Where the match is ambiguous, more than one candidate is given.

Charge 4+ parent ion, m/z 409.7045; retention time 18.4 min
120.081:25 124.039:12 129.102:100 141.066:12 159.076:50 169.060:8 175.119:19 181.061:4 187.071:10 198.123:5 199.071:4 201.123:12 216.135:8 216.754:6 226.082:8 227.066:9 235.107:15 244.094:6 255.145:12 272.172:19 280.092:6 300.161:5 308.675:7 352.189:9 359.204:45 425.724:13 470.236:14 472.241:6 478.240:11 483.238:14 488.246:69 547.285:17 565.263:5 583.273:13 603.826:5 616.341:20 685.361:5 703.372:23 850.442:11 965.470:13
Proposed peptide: DAQDLKDFSKESPR (confidence 99%)
Mods: none
Chemical formula: C69H110N20O26
Calculated monoisotopic mass: 1634.7900 Da
Precursor error: -0.7 ppm
Matched intensity: 69%
Cleavages seen: 11 of 13
Residues whose order the peaks leave open: D1-A2, Q3-D4
Peak annotations:
120.081 25 imm(F)
124.039 12 none
129.102 100 none
141.066 12 none
159.076 50 a2
169.060 8 b2-H2O
175.119 19 y1
181.061 4 none
187.071 10 b2
198.123 5 SK-H2O internal
199.071 4 none
201.123 12 none
216.135 8 SK internal
216.754 6 none
226.082 8 none
227.066 9 none
235.107 15 FS internal
244.094 6 QD internal
255.145 12 y2-NH3
272.172 19 y2
280.092 6 none
300.161 5 y5-NH3++
308.675 7 y5++
352.189 9 y6++
359.204 45 y3
425.724 13 y7++
470.236 14 y4-H2O
472.241 6 DLKD internal
478.240 11 none
483.238 14 y8++
488.246 69 y4
547.285 17 y9++
565.263 5 none
583.273 13 none
603.826 5 y10++
616.341 20 y5
685.361 5 y6-H2O
703.372 23 y6
850.442 11 y7
965.470 13 y8

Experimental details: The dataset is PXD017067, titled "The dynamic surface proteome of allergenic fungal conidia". Experimental condition: organism: Alternaria alternata; material: resting conidia. Digestion of the proteins employed trypsin. Recorded on Q Exactive.